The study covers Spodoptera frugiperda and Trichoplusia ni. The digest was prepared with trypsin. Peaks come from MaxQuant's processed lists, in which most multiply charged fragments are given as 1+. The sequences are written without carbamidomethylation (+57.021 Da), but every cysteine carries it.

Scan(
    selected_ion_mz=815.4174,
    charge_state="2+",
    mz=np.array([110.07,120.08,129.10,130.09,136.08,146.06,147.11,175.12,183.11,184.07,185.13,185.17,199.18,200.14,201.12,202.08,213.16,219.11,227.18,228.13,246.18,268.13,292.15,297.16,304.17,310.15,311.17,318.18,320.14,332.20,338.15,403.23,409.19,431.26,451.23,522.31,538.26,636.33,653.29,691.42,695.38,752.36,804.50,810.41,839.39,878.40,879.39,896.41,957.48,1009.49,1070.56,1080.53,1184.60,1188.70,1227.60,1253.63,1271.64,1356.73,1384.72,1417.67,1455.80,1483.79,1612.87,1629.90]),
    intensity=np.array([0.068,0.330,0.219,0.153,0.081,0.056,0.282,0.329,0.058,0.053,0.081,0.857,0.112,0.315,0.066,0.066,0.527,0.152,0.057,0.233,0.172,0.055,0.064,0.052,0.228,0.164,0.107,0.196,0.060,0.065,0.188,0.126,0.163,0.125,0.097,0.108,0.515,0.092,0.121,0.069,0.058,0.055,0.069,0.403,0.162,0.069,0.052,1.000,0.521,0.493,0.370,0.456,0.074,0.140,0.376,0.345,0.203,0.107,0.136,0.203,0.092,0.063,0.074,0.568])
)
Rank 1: VIW[Trp->Kynurenin]FAIGSVDSFER
P(correct): 90%
Alternatives: nothing close
Modifications: oxidation to kynurenine on W3; Theoretical neutral mass: 1628.8199 Da; Matched intensity: 53%; Bond coverage: 12 of 13; Order taken from the database: V1-I2
Ion assignments:
120.08 imm. F
175.12 y1
185.13 int(AI)
185.17 a2
213.16 b2
219.11 int(FA)
304.17 y2
310.15 int(W[Trp->Kynurenin]F-CO)
332.20 int(FAI)
338.15 int(W[Trp->Kynurenin]F)
403.23 b3
409.19 int(W[Trp->Kynurenin]FA)
451.23 y3
538.26 y4
653.29 y5
752.36 y6
839.39 y7
878.40 y8-H2O
879.39 y8-NH3
896.41 y8
1009.49 y9
1080.53 y10
1227.60 y11
1417.67 y12